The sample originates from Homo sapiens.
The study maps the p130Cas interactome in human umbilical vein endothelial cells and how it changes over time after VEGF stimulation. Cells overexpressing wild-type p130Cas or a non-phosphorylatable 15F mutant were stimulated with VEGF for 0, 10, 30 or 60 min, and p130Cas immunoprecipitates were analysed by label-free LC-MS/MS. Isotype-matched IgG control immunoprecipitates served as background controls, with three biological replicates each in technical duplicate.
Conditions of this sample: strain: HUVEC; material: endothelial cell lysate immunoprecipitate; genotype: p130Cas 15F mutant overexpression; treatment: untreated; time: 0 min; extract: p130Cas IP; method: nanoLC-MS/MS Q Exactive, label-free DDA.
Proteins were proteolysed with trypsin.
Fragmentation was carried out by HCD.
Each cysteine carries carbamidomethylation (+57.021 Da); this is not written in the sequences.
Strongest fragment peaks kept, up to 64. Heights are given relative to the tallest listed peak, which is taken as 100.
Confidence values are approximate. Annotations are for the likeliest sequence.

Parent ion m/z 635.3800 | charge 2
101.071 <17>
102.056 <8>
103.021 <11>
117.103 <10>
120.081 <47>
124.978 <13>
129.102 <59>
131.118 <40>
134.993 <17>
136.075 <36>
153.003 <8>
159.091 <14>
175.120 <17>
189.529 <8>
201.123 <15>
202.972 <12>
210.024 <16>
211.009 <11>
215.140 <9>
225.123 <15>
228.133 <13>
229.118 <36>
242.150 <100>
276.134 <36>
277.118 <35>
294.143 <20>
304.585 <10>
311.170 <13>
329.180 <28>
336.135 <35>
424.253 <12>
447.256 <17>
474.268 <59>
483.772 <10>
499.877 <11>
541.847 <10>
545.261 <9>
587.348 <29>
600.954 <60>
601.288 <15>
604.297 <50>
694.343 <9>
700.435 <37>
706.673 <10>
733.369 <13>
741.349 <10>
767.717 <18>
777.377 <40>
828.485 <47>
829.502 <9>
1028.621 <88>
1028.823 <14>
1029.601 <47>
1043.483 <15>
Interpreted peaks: 175.12 (y1), 474.27 (y4), 587.35 (y5), 700.44 (y6), 828.49 (y7), 1028.62 (y9), 242.15 (b2), 329.18 (b3), 225.12 (b2-NH3), 311.17 (b3-H2O), 424.25 (b4-H2O), 101.07 (imm(Q))
Proposed sequence: IQSLQILPTTR
Confidence: high
Mods: none
Elemental formula: C56H100N16O17
Mass error: +0.2 ppm
Matched intensity: 34%
Backbone bonds with an ion: 7 of 10
Protein: Multimerin-1 (MMRN1, Q13201)
Precursor neutral mass: 1268.745 Da
Order taken from the database: I1-Q2, P8-T10